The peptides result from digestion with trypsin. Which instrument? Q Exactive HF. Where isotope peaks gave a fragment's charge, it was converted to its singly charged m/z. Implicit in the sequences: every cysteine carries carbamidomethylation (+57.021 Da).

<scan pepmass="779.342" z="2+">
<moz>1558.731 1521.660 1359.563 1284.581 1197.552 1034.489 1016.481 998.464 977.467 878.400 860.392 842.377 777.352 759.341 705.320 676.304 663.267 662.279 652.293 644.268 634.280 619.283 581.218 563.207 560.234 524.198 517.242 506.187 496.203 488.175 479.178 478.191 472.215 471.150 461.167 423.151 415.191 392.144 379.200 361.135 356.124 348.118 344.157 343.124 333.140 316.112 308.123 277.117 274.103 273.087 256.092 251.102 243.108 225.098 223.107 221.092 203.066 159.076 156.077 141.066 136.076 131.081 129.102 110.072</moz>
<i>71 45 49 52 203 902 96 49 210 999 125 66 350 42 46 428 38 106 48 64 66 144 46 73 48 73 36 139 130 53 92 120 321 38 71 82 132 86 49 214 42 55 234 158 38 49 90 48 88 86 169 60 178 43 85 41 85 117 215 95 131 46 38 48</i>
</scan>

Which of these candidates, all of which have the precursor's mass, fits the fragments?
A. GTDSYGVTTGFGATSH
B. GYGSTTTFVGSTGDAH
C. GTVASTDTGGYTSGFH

It is A, GTDSYGVTTGFGATSH. The counts of b and y ions that match are 18 for A, 3 for B and 2 for C.

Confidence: 0.99
Annotation: 110.07: imm. H; 131.08: a2; 136.08: imm. Y; 141.07: b2-H2O; 156.08: y1; 159.08: b2; 203.07: DS internal; 221.09: YG internal; 223.11: SY-CO internal; 225.10: y2-H2O; 243.11: y2; 251.10: SY internal; 256.09: b3-H2O; 274.10: b3; 308.12: SYG internal; 333.14: a4; 343.12: b4-H2O; 344.16: y3; 361.14: b4; 415.19: y4; 423.15: DSYG internal; 472.22: y5; 496.20: a5; 506.19: b5-H2O; 524.20: b5; 563.21: b6-H2O; 581.22: b6; 619.28: y6; 662.28: b7-H2O; 676.30: y7; 759.34: y8-H2O; 777.35: y8; 860.39: y9-H2O; 878.40: y9; 977.47: y10; 1016.48: y11-H2O; 1034.49: y11; 1197.55: y12; 1284.58: y13